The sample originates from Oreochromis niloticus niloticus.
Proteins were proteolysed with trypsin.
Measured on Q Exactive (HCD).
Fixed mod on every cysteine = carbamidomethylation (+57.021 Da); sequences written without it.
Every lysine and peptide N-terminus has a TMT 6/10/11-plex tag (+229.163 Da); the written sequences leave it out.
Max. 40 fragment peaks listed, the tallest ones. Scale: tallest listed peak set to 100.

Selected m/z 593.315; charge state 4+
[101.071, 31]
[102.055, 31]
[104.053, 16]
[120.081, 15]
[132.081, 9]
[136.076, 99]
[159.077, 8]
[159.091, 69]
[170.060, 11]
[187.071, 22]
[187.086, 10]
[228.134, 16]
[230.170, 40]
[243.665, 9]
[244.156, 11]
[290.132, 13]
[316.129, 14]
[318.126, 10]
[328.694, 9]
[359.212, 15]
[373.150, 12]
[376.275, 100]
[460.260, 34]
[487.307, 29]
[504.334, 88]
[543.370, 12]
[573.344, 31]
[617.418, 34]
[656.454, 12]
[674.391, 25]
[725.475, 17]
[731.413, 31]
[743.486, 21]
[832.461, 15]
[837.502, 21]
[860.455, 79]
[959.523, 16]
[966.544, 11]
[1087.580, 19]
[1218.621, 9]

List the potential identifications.
ETLTGEVQMWEGYLQK, probability 99%

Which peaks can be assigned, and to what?
y1 376.275; y2 504.334; y3 617.418; y5 837.502; y6 966.544; b1 359.212; b2 460.260; b3 573.344; b4 674.391; b5 731.413; b6 860.455; b7 959.523; b8 1087.580; b9 1218.621; y2-17 487.307; y2-17(2+) 244.156; a6 832.461; internal TG 159.077; internal GE 187.071; internal VQ 228.134; internal MW-28 290.132; internal WE 316.129; internal MW 318.126; internal WEG 373.150; imm Q 101.071; imm E 102.055; imm M 104.053; imm Y 136.076; imm W 159.091; cleaved tag 230.170

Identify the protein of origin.
Glutathione S-transferase rho (A0A669DX73), residues 138 to 153; it is shared, with other genes numbering 1.

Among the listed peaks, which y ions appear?
y1, y2, y3, y5 and y6.

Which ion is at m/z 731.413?
Ion b5 is the peak at m/z 731.413: the first 5 residues (ETLTG), charge 1+.

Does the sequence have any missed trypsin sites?
No missed sites.